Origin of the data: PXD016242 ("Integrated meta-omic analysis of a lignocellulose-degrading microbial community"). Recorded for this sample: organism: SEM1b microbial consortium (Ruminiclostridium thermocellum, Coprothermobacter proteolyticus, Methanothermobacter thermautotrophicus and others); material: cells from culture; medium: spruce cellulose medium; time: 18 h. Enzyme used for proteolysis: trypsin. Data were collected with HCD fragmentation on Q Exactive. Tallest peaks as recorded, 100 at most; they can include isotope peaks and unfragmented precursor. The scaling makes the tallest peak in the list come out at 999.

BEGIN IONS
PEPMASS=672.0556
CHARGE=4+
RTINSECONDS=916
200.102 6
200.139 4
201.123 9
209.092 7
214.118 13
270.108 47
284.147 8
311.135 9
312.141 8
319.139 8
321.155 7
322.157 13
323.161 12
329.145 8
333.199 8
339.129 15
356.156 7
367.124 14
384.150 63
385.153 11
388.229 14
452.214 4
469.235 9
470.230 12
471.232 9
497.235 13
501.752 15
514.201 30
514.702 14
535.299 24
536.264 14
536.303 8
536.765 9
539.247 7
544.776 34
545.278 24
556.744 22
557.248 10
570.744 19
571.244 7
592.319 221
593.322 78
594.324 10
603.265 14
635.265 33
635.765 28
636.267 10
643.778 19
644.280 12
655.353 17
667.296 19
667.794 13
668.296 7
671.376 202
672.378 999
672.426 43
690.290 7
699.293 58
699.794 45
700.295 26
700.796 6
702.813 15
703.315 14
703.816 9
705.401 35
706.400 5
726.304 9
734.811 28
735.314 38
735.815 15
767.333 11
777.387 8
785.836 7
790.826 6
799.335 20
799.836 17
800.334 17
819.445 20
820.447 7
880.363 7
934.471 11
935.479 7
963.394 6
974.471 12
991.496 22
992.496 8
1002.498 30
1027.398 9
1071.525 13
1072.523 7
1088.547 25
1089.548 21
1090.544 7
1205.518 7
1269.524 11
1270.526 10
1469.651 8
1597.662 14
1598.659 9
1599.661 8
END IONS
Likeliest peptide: SIEM(ox)HHEM(ox)IEQAEPGDNIGFNVR (99%)
Matched intensity: 45%
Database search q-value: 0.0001
Taxon: Methanothermobacter thermautotrophicus
Measured neutral mass: 2684.193 Da
Stretches of unproven order: S1-I2, E3-E7, N21-R23
Ion assignments: 592.32 -> y5+, 593.32 -> y5+ M+1, 384.15 -> int PGDN, 699.29 -> b11++, 270.11 -> int PGD, 699.79 -> b11++ M+1, 735.31 -> b12++ M+1, 705.40 -> y6+, 544.78 -> y10++, 635.27 -> b10++, 514.20 -> b8++, 734.81 -> b12++, 635.77 -> b10++ M+1, 700.30 -> b11++ M+2, 1088.55 -> y10+, 535.30 -> y4+, 545.28 -> y10++ M+1, 991.50 -> y9+, 1089.55 -> y10+ M+1, 799.34 -> b13++, 819.45 -> y7+, 570.74 -> b9++, 799.84 -> b13++ M+1, 800.33 -> b13++ M+2, 735.82 -> b12++ M+2, 536.26 -> y10-NH3++, 514.70 -> b8++ M+1, 388.23 -> y3+, 1597.66 -> b13+, 1071.53 -> y10-NH3+, 497.24 -> int PGDNI, 214.12 -> int NV, 974.47 -> y9-NH3+, 1269.52 -> b10+, 385.15 -> int PGDN M+1, 934.47 -> y8+, 594.32 -> y5+ M+2, 636.27 -> b10++ M+2, 1270.53 -> b10+ M+1, 726.30 -> b12-NH3++, 201.12 -> b2+, 1027.40 -> b8+, 536.77 -> y10-NH3++ M+1, 311.14 -> int EQA-H2O, 1598.66 -> b13+ M+1, 992.50 -> y9+ M+1, 319.14 -> int GFN, 536.30 -> y4+ M+1, 1599.66 -> b13+ M+2, 329.15 -> int EQA, 880.36 -> b7+, 820.45 -> y7+ M+1, 690.29 -> b11-H2O++, 1205.52 -> b10-CH4SO+, 571.24 -> b9++ M+1, 1090.54 -> y10+ M+2, 935.48 -> y8+ M+1, 1072.52 -> y10-NH3+ M+1, 963.39 -> b8-CH4SO+, 200.10 -> int QA, 700.80 -> b11++ M+3, 790.83 -> b13-NH3++, 706.40 -> y6+ M+1